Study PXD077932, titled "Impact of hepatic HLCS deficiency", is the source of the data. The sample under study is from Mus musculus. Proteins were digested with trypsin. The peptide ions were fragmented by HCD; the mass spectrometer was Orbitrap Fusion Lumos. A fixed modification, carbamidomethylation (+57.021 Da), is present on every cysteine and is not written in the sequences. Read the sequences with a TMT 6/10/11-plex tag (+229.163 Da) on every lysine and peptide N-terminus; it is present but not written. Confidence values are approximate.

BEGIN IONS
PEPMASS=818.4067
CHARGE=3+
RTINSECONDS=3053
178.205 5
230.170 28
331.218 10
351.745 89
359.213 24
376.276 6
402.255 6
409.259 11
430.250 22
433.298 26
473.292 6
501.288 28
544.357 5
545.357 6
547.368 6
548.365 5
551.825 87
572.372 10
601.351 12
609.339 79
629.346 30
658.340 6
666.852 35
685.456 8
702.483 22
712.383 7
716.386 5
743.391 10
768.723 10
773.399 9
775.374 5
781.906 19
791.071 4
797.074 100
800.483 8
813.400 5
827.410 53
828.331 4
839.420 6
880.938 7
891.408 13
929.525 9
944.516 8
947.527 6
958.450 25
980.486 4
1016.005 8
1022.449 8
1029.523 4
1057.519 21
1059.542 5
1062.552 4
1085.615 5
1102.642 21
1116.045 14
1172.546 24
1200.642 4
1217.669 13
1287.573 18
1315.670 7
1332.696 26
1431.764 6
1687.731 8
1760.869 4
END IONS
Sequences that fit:
1. EAAQM[+15.9949]DMVN[+0.9840]DGVEDLRGK (0.99)
Formula: C95[13C]8H171N25[15N]2O37S2 | Calculated monoisotopic mass: 2452.1980 Da | Mass error: +0.1 ppm | Intensity explained: 88% | Cleavages seen: 14 of 17 | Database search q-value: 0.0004 | Protein match: Glutathione S-transferase P 1 (Gstp1, P19157) | Location: 86-103 | Taxon: Mus musculus | Observed mass: 2452.198 Da
Peaks accounted for:
ion	m/z
y1	376.276
y2	433.298
y4	702.483
y4++	351.745
y5++	409.259
y8	1102.642
y8++	551.825
y9	1217.669
y9++	609.339
y10	1332.696
y10++	666.852
y11	1431.764
y11++	716.386
y12++	781.906
y13++	839.420
b1	359.213
b2	430.250
b3	501.288
b4	629.346
b6	891.408
b7	1022.449
y3-NH3	572.372
y4-NH3	685.456
y5-NH3	800.483
y6-NH3	929.525
y8-NH3	1085.615
y9-NH3	1200.642
y10-NH3	1315.670
y10-NH3++	658.340
y12-NH3++	773.399
y14-CH4SO	1760.869
b5-CH4SO	712.383
b6-CH4SO	827.410
b7-CH4SO	958.450
b8-CH4SO	1057.519
b9-CH4SO	1172.546
b10-CH4SO	1287.573
b14-CH4SO	1687.731
a1	331.218
a2	402.255
a3	473.292
a4	601.351
precursor-CH4SO+++	797.074
cleaved tag	230.170